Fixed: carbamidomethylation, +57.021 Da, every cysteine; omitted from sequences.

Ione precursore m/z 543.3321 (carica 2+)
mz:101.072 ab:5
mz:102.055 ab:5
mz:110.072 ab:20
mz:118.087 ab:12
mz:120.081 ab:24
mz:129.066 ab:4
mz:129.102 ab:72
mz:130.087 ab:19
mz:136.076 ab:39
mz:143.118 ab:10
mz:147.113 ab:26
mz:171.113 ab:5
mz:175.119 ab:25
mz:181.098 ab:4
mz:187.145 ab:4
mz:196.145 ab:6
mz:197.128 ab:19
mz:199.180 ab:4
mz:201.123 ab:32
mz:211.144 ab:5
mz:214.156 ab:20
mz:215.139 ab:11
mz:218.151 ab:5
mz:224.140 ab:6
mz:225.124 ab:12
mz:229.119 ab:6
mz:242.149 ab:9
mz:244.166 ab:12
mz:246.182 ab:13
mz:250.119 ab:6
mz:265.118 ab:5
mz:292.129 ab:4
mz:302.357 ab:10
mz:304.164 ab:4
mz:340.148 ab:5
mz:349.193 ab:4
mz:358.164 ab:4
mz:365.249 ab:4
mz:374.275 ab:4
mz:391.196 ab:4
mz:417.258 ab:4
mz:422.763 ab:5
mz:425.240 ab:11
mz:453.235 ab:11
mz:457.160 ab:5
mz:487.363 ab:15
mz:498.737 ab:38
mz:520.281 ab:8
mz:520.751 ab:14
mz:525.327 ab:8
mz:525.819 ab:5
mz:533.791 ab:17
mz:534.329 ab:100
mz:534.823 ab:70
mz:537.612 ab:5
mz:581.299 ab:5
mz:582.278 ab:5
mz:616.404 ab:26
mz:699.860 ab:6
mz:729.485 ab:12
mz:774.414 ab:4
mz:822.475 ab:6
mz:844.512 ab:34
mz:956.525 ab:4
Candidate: QLDIELKVK
Conf.: almost certain, 99%
Also possible: none
Mods: none
Elemental formula: C49H88N12O15
From protein: Serine/threonine-protein kinase N2 (PKN2, Q16513)
Position in protein: 144-152
Precursor neutral mass: 1084.650 Da
Labelled peaks:
m/z 101.072: a1+
m/z 102.055: imm E
m/z 129.102: y1-H2O+
m/z 130.087: y1-NH3+
m/z 147.113: y1+
m/z 201.123: internal-LD-CO
m/z 214.156: a2+
m/z 224.140: b2-H2O+
m/z 225.124: b2-NH3+
m/z 229.119: internal-LD
m/z 242.149: b2+
m/z 246.182: y2+
m/z 340.148: b3-NH3+
m/z 358.164: internal-DIE
m/z 365.249: y6++
m/z 374.275: y3+
m/z 422.763: y7++
m/z 453.235: b4-NH3+
m/z 487.363: y4+
m/z 534.329: prec-H2O++
m/z 534.823: prec-NH3++
m/z 581.299: b5-H2O+
m/z 582.278: b5-NH3+
m/z 616.404: y5+
m/z 729.485: y6+
m/z 822.475: b7-H2O+
m/z 844.512: y7+

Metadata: The sample derives from Homo sapiens. Sample conditions: material: cultured breast cancer cells. Proteins were proteolysed with trypsin. Fragmentation by HCD.